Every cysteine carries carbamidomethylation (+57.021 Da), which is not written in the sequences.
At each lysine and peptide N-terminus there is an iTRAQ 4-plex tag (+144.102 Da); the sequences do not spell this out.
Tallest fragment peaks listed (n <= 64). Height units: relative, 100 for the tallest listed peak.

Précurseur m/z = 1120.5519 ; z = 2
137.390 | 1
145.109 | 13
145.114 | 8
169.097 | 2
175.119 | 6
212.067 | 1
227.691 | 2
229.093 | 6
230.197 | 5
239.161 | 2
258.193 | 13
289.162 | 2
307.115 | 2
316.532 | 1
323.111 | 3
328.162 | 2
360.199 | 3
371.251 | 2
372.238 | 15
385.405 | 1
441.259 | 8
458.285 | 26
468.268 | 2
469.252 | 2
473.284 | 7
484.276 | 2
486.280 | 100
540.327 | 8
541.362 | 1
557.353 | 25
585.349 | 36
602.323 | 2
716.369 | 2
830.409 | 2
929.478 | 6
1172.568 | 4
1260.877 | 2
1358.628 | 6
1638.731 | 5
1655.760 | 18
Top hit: INNVPAEGENEVNNELANR - 99%
Modifications: only the fixed ones
Molecular formula: C89[13C]3H150N29[15N]O35
Calculated mass: 2239.0951 Da
Share of listed intensity explained: 88%
Bond coverage: 14 of 18
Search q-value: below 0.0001
Source protein: CYFIP-related Rac1 interactor B (Cyrib, Q921M7)
Taxon: Mus musculus
Observed mass: 2239.089 Da
Annotated peaks:
mz,ion
145.109,intact tag
169.097,internal PA
175.119,y1
229.093,internal NN
230.197,a1
258.193,b1
289.162,y2
328.162,internal NNV
360.199,y3
372.238,b2
458.285,a3
468.268,b3-H2O
469.252,b3-NH3
473.284,y4
486.280,b3
557.353,a4
585.349,b4
602.323,y5
716.369,y6
830.409,y7
929.478,y8
1172.568,y10
1358.628,y12
1638.731,y15-NH3
1655.760,y15

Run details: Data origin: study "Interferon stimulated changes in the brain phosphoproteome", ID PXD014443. Species: Mus musculus. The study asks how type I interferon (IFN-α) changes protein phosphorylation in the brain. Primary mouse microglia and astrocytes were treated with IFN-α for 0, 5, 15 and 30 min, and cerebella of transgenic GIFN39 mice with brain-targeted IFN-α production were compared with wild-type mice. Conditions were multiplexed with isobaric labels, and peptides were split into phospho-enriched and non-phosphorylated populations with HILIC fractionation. The peptides come from proteins digested with trypsin. The instrument used was Q Exactive.